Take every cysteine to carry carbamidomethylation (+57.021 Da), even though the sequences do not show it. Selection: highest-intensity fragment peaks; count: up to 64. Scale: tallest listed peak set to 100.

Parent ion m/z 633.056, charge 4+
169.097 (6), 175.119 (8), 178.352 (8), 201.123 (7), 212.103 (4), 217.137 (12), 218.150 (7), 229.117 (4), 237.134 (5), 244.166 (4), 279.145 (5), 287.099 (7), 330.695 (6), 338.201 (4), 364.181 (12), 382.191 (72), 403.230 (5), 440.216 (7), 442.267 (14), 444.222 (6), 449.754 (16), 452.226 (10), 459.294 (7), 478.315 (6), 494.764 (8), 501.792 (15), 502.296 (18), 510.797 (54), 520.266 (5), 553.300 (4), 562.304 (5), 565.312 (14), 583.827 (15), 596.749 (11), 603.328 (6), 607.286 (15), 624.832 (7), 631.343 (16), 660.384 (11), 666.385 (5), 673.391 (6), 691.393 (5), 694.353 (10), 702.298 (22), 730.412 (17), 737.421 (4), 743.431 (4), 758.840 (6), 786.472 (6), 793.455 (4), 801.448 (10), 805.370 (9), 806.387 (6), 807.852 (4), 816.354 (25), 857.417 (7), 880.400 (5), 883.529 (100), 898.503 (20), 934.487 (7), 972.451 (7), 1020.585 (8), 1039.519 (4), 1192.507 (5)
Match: (ac)-ADEHKHEESSPNLDPAVEVVER 0.90
Modifications: acetylation on the N-terminus
Elemental formula: C106H165N31O41
Matched intensity: 24%
Backbone bonds with an ion: 10 of 21
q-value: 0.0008
Protein match: Reticulon-like protein B2 (RTNLB2, Q9SUT9)
Position in protein: 2-23
Species: Arabidopsis thaliana
Observed mass: 2528.195 Da
Residues whose order the peaks leave open: A1-S10, P11-N12, V20-E21
Peak assignments:
ion	m/z
y(1)	175.119
y(3)	403.230
internal-PNLD	440.216
y(8)²⁺	449.754
y(4)	502.296
b(10)²⁺	596.749
y(5)	631.343
b(12)²⁺	702.298
y(6)	730.412
b(13)²⁺	758.840
y(7)	801.448
b(14)²⁺	816.354
y(8)	898.503
Likely interfering peptide: MIHPIVDQLAK/2 at m/z 632.86, with y(2) 218.150, b(3) 382.191, y(4) 459.294, y(6) 673.391, y(7) 786.472, y(8) 883.529, b(8) 934.487, y(9) 1020.585

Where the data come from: Sample origin: Arabidopsis thaliana. Label-free proteomics of Arabidopsis seedlings overexpressing AtYchF1 or AtRPS7 in their respective knockdown mutant backgrounds. Lines expressing interaction-deficient mutant forms are included to assess the functional significance of the YchF1–RPS7 interaction, with Columbia wild type as a control. Experimental condition: material: whole seedlings; time: 11 days old. Enzyme used for proteolysis: trypsin. Acquisition: HCD on Orbitrap Fusion Lumos.